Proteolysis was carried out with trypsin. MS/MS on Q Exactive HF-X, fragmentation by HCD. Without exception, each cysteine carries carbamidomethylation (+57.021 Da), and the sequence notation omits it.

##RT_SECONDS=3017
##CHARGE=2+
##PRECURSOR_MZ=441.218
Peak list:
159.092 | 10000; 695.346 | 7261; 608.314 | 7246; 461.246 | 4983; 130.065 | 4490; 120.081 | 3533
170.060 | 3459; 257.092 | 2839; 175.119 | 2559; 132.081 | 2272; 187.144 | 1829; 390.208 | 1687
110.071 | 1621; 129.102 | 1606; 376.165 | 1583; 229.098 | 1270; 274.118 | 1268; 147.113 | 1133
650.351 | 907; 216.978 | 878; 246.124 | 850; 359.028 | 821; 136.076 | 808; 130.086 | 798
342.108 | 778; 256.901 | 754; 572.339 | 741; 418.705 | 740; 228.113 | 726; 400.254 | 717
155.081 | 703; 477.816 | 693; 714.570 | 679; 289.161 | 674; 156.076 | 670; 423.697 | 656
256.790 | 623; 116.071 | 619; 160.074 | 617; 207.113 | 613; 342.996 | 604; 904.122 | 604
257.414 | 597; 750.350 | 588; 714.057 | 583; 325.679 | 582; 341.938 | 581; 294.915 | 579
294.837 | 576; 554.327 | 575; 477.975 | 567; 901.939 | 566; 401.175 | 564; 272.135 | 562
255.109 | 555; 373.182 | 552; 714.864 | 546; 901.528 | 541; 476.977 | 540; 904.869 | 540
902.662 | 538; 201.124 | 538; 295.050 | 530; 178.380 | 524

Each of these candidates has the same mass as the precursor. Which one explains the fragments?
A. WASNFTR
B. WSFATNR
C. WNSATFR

B, namely WSFATNR. How many b and y ions match? 2 for A, 7 for B and 2 for C.

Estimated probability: 0.99
Assignments: 175.12 = y1, 289.16 = y2, 390.21 = y3, 461.25 = y4, 608.31 = y5, 695.35 = y6, 274.12 = b2, 272.14 = y2-NH3, 373.18 = y3-NH3, 246.12 = a2, 120.08 = immonium F, 159.09 = immonium W